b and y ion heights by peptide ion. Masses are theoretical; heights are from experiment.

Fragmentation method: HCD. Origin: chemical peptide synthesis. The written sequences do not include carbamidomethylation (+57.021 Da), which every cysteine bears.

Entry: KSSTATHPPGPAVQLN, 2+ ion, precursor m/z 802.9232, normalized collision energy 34
133.061;37 y(1)|216.134;10 b(2)|246.145;23 y(2)|374.203;13 y(3)|404.214;3 b(4)|405.709;3 b(8)++|475.251;7 b(5)|482.746;9 b(10)++|531.272;8 b(11)++|566.791;65 b(12)++
576.299;12 b(6)|616.325;54 b(13)++|641.362;4 y(6)|680.354;70 b(14)++|698.383;7 y(7)|713.358;100 b(7)|736.896;15 b(15)++|795.436;18 y(8)|810.410;11 b(8)|892.489;81 y(9)
964.485;13 b(10)|1132.575;13 b(12)|1231.643;29 b(13)|1359.702;8 b(14)|1389.712;4 y(14)|1476.744;4 y(15)

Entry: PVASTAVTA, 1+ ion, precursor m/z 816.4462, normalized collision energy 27
191.103;2 y(2)|197.128;12 b(2)|268.166;40 b(3)|290.171;2 y(3)|355.198;26 b(4)|361.208;1 y(4)|456.245;19 b(5)|462.256;2 y(5)|527.282;100 b(6)|549.288;3 y(6)
620.325;4 y(7)|626.351;81 b(7)|727.398;30 b(8)

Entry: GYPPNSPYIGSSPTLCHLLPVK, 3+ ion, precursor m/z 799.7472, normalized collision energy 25
147.113;24 y(1)|221.092;10 b(2)|318.145;9 b(3)|343.234;53 y(3)|456.318;6 y(4)|589.342;39 y(10)++|632.858;5 y(11)++|761.427;6 y(14)++|866.492;18 y(7)|891.485;24 y(16)++
935.001;7 y(17)++|1040.548;100 y(19)++|1089.075;79 y(20)++|1177.676;26 y(10)|1408.762;9 y(13)

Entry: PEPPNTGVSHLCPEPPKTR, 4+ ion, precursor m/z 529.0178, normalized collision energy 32
175.119;21 y(1)|227.103;62 b(2)|299.687;63 y(5)++|412.735;16 y(7)++|492.750;19 y(8)++|493.258;9 y(13)+++|501.314;39 y(4)|549.292;10 y(9)++|597.305;49 y(16)+++|598.367;90 y(5)
613.302;6 b(17)+++|617.822;11 y(10)++|629.656;100 y(17)+++|636.299;7 b(6)|645.301;56 b(12)++|661.338;7 y(11)++|693.320;8 b(7)|710.872;6 y(12)++|739.383;10 y(13)++|789.906;15 y(14)++
824.462;65 y(7)|846.928;19 y(15)++|895.454;26 y(16)++|984.493;12 y(8)|1097.577;6 y(9)

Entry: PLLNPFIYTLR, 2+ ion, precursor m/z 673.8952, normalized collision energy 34
175.119;47 y(1)|211.144;100 b(2)|288.203;9 y(2)|324.228;20 b(3)|438.271;16 b(4)|455.263;14 y(7)++|552.314;16 y(4)|665.398;18 y(5)|812.466;7 y(6)|909.519;88 y(7)
1023.562;30 y(8)|1136.646;32 y(9)|1249.730;11 y(10)

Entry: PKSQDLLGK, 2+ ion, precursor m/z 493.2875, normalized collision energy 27
147.113;14 y(1)|204.134;28 y(2)|226.155;40 b(2)|313.187;3 b(3)|317.218;9 y(3)|430.302;14 y(4)|441.246;4 b(4)|444.761;35 y(8)++|545.329;8 y(5)|556.273;10 b(5)
669.357;7 b(6)|673.388;5 y(6)|760.420;100 y(7)|782.441;18 b(7)|839.462;8 b(8)|888.515;18 y(8)

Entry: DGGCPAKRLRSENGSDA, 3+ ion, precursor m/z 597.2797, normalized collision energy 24
173.056;9 b(2)|205.082;40 y(2)|390.108;11 b(4)|700.866;100 y(13)++|721.352;11 b(13)++|749.863;8 b(14)++|780.881;16 y(14)++|793.379;52 b(15)++|809.392;21 y(15)++|842.394;8 b(8)
850.892;66 b(16)++

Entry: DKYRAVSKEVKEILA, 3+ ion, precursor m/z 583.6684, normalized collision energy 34
203.139;100 y(2)|204.100;2 b(3)++|244.129;19 b(2)|282.150;8 b(4)++|317.669;5 b(5)++|367.203;14 b(6)++|407.193;4 b(3)|410.719;4 b(7)++|445.266;4 y(4)|474.767;22 b(8)++
563.294;13 b(4)|573.361;8 y(5)|588.822;18 b(10)++|634.331;12 b(5)|652.870;34 b(11)++|672.429;7 y(6)|717.391;41 b(12)++|733.399;25 b(6)|753.438;6 y(13)++|773.933;31 b(13)++
820.431;11 b(7)|948.526;10 b(8)|1077.569;9 b(9)|1176.637;6 b(10)

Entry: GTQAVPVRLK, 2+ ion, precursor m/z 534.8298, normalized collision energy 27
147.113;5 y(1)|159.076;2 b(2)|260.197;1 y(2)|287.135;10 b(3)|306.713;2 y(5)++|358.172;33 b(4)|416.298;2 y(3)|455.795;12 y(8)++|457.241;18 b(5)|506.319;2 y(9)++
612.419;100 y(5)|711.488;19 y(6)|782.525;24 y(7)|910.583;4 y(8)|922.547;2 b(9)